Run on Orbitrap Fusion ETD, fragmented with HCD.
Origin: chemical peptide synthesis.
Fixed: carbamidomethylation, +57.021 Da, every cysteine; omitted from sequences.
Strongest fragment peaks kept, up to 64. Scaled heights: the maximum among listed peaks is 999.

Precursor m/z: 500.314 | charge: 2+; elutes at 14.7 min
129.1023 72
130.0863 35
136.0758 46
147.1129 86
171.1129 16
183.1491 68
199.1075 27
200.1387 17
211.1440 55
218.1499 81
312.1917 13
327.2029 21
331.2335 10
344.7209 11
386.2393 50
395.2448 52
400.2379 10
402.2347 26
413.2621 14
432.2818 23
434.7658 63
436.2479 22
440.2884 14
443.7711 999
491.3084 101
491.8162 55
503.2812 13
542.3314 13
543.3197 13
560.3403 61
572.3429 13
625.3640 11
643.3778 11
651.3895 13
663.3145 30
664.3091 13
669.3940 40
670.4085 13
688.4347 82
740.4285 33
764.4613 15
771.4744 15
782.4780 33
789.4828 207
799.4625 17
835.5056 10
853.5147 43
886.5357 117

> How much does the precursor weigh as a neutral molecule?
Subtract 1.00728 from the m/z and multiply the result by 2: 998.613 Da.

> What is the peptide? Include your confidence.
LPTKQTIAK
Reliability: 99%

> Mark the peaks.
m/z 129.10: y1-18
m/z 130.09: y1-17
m/z 147.11: y1
m/z 171.11: int PT-28
m/z 183.15: a2
m/z 199.11: int PT
m/z 200.14: y2-18
m/z 211.14: b2
m/z 218.15: y2
m/z 312.19: b3
m/z 327.20: int PTK
m/z 331.23: y3
m/z 344.72: y6(2+)
m/z 386.24: y7-18(2+)
m/z 395.24: y7(2+)
m/z 432.28: y4
m/z 434.77: y8-18(2+)
m/z 440.29: b4
m/z 443.77: y8(2+)
m/z 491.31: precursor-18(2+)
m/z 491.82: precursor-18(2+) isotope
m/z 542.33: y5-18
m/z 560.34: y5
m/z 669.39: b6
m/z 670.41: b6 isotope
m/z 688.43: y6
m/z 764.46: b7-18
m/z 771.47: y7-18
m/z 782.48: b7
m/z 789.48: y7
m/z 835.51: b8-18
m/z 853.51: b8
m/z 886.54: y8